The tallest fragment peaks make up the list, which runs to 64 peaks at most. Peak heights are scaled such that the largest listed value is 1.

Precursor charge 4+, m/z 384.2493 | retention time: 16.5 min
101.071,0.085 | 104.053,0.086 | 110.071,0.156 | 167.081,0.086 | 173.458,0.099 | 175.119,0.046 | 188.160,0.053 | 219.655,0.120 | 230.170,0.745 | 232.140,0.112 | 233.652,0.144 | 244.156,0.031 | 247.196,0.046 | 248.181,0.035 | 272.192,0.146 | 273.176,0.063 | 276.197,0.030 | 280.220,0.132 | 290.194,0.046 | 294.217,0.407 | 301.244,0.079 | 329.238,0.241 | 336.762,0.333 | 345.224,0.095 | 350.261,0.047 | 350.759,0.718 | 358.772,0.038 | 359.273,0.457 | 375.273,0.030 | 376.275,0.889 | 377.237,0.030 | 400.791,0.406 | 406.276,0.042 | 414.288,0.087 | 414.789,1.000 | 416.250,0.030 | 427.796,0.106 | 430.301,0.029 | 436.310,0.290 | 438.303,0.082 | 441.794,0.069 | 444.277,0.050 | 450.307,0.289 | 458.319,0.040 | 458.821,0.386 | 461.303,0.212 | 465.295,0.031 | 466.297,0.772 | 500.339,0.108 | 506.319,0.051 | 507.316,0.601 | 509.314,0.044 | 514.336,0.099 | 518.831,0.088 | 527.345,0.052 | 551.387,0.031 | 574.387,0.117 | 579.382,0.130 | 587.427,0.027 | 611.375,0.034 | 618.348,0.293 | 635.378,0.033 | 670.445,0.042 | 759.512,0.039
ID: (+229.16)-K(+229.16)LQAQMK(+229.16) 99%
Elemental formula: C60[13C]12H127N14[15N]3O16S; Intensity explained: 47%; Bonds covered: 6 of 6; Precursor neutral mass: 1532.968 Da
Fragment assignments:
  414.789 b3(2+)
  376.275 y1
  230.170 intact tag
  350.759 b2(2+)
  507.316 y2
  294.217 b1(2+)
  618.348 y3-NH3
  450.307 b4(2+)
  514.336 b5(2+)
  104.053 M immonium
  101.071 Q immonium
  441.794 b4-NH3(2+)
  406.276 b3-NH3(2+)
  635.378 y3
  587.427 b1

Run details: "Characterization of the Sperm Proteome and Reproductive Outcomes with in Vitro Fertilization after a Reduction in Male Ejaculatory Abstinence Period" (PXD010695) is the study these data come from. The sample under study is from Homo sapiens. Proteolysis: trypsin. Setup: Orbitrap Fusion, HCD.